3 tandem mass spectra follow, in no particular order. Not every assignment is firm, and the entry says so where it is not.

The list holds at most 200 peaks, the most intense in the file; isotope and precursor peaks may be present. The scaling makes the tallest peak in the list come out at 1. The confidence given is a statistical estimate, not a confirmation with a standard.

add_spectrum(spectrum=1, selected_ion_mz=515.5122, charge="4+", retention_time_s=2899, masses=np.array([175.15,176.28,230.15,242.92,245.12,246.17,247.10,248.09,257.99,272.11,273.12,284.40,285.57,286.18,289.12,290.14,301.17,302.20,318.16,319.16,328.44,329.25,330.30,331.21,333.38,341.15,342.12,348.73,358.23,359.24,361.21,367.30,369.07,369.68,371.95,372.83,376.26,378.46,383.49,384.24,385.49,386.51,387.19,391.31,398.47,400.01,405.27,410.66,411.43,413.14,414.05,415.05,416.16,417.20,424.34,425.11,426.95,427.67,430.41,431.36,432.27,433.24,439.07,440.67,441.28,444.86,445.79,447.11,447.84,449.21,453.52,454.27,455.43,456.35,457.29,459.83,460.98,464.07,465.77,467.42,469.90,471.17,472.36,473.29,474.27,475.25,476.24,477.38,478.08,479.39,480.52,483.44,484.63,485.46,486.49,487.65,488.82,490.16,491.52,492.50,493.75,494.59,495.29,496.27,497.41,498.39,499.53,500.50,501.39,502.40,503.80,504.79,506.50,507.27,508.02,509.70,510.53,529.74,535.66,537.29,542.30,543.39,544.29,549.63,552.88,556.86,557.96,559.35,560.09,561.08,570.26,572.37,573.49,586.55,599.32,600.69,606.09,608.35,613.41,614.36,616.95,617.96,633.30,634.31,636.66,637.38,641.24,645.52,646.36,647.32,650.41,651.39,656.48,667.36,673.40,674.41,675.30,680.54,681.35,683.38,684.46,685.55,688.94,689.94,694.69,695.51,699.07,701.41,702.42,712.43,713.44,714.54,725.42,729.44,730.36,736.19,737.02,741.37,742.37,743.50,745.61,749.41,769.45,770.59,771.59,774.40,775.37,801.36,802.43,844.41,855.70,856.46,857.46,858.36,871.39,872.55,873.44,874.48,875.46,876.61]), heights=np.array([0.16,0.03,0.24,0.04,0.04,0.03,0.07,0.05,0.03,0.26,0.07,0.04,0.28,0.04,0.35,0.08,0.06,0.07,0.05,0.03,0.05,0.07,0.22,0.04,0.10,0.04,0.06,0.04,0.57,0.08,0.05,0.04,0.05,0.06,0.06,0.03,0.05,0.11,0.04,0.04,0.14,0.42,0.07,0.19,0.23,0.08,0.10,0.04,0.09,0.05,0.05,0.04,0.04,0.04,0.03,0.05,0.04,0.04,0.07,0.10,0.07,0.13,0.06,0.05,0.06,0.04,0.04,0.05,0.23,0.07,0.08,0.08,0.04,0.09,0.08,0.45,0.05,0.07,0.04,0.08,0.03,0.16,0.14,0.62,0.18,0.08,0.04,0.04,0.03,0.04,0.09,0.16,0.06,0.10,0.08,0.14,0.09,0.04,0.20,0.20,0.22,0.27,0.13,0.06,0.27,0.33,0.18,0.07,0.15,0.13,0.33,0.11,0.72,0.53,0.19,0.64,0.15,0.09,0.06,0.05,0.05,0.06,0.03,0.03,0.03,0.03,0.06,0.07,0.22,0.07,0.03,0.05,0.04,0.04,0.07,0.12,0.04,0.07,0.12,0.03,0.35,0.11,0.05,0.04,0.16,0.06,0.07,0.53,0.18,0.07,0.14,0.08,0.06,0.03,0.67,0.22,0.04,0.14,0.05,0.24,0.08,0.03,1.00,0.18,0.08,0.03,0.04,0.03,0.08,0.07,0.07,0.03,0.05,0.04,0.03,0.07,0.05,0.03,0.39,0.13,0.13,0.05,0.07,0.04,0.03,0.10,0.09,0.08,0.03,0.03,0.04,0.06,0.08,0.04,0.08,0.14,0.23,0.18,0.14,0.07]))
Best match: [+229.1629]-VSGPLSGNSANHHADNPR
Confidence: favoured
Labelled peaks: y13^2 (688.94) | b3 (473.29) | y12^2 (645.52) | y13^3 (459.83) | y11^2 (616.95) | y2 (272.11) | b5 (683.38) | b3 isotope (474.27) | y1 (175.15) | y4 (501.39) | y14^2 (745.61) | b5 isotope (684.46) | b1 (329.25)

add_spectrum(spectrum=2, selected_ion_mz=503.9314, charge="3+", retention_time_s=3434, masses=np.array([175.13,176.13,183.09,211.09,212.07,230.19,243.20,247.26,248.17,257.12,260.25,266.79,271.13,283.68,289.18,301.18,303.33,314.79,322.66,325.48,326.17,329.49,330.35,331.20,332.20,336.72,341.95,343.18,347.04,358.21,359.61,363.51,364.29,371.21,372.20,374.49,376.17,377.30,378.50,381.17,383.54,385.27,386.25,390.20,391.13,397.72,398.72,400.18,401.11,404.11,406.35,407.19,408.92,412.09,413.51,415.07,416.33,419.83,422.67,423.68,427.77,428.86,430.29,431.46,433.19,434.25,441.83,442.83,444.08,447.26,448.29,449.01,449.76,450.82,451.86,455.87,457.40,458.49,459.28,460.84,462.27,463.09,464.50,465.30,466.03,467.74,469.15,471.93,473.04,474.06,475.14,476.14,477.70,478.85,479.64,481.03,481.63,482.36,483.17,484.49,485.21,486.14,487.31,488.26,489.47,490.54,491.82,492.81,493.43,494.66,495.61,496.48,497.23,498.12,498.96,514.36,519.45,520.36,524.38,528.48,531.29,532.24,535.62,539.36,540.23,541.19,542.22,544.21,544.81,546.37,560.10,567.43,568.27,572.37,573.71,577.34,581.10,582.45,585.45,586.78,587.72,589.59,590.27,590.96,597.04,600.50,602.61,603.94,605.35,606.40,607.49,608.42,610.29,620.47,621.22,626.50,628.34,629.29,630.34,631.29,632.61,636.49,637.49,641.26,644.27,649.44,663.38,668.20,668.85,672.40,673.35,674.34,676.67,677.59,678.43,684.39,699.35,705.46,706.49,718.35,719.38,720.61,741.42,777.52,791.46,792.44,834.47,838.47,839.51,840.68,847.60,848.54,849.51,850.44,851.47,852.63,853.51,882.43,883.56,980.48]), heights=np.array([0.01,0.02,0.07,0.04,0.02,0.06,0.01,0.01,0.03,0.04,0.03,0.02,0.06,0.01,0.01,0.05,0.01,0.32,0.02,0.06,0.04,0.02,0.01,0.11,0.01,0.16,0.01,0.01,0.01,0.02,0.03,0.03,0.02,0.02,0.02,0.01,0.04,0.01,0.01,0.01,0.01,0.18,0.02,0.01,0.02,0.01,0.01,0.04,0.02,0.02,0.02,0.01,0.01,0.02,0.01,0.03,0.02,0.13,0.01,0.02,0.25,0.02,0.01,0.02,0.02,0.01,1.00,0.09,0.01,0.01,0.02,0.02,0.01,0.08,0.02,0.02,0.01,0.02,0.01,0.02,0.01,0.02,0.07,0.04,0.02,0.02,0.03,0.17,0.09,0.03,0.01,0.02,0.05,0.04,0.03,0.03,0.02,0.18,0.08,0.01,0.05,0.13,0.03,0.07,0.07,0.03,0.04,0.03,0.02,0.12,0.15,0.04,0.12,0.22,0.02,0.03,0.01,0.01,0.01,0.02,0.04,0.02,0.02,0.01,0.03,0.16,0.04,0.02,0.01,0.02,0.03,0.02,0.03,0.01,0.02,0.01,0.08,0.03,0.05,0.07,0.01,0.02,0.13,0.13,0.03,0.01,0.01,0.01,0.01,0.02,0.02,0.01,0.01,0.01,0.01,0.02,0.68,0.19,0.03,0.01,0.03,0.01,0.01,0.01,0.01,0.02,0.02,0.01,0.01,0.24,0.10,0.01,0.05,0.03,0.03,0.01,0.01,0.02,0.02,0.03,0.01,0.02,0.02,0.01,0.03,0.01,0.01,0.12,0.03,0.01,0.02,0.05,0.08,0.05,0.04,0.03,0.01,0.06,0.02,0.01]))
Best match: [+229.1629]-SSHMPIPGGNQR
Confidence: probable
Labelled peaks: b6^2 (441.83) | y6 (628.34) | y6^2 (314.79) | b4 (672.40) | p-18^3 (498.12) | y6 isotope (629.29) | b5^2 (385.27) | b4^2 (336.72) | b3 (541.19) | y8^2 (419.83) | y8 (838.47) | b4 isotope (673.35) | b6 (882.43) | y5 (531.29) | b3 isotope (542.22) | y8 isotope (839.51) | b6 isotope (883.56) | y5 isotope (532.24)

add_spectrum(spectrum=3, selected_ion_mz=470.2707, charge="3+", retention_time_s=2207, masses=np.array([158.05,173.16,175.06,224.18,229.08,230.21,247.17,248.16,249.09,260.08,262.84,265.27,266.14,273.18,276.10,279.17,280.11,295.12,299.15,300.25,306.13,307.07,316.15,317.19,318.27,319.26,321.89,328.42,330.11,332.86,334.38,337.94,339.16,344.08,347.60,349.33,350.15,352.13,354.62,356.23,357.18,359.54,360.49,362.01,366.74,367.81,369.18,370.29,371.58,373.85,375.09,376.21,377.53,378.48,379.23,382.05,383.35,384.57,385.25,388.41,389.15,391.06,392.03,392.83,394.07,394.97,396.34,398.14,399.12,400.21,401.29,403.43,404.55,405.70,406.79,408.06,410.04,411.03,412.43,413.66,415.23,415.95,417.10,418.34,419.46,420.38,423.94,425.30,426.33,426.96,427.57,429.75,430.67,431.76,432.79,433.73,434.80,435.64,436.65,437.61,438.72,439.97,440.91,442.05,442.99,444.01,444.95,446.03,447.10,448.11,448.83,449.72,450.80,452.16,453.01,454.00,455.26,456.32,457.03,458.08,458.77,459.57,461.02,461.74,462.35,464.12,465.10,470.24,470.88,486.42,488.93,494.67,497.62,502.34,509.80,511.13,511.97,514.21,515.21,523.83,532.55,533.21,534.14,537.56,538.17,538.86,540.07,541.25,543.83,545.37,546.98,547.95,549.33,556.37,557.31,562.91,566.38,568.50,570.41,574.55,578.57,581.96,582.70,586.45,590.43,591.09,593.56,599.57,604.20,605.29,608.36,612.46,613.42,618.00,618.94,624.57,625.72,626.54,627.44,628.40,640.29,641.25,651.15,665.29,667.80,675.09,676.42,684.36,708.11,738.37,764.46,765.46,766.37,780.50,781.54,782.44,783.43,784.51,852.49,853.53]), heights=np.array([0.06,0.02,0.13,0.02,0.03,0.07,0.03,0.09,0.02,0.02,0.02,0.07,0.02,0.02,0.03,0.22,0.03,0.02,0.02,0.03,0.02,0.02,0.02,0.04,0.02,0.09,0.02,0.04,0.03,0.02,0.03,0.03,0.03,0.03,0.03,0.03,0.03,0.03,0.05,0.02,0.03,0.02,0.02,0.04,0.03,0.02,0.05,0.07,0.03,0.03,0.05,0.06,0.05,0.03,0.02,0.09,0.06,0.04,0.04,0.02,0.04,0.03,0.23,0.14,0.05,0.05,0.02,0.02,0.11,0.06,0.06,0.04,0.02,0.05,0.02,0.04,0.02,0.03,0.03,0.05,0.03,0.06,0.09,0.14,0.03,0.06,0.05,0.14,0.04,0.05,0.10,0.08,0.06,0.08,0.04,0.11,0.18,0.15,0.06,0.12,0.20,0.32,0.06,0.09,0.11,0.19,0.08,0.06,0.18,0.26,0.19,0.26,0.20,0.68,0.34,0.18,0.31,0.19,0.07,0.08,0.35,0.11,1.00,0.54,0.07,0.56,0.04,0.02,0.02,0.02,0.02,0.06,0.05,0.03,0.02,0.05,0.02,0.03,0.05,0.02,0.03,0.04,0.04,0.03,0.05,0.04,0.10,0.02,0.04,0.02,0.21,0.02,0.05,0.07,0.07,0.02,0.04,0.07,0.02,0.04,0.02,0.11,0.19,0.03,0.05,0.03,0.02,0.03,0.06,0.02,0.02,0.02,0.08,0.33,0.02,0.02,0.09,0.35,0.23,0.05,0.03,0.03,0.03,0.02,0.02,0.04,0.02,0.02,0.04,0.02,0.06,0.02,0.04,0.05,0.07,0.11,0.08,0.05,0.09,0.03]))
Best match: [+229.1629]-GGGRPAAGPAAAAR
Confidence: uncertain
Labelled peaks: b13^2 (618.00) | b11^2 (546.98) | b12^2 (582.70) | y1 (175.06) | b7^2 (399.12) | b8^2 (427.57) | y10 (852.49) | y6 (556.37)

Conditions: Source organism: Homo sapiens. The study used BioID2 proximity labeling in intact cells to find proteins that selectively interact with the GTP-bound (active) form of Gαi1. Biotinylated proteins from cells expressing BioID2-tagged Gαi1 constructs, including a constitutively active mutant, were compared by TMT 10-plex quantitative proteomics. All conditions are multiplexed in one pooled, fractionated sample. Digestion enzyme: trypsin. Spectra were recorded on Orbitrap Fusion using CID fragmentation. Fragment masses are of low resolution, good to about 0.5 m/z.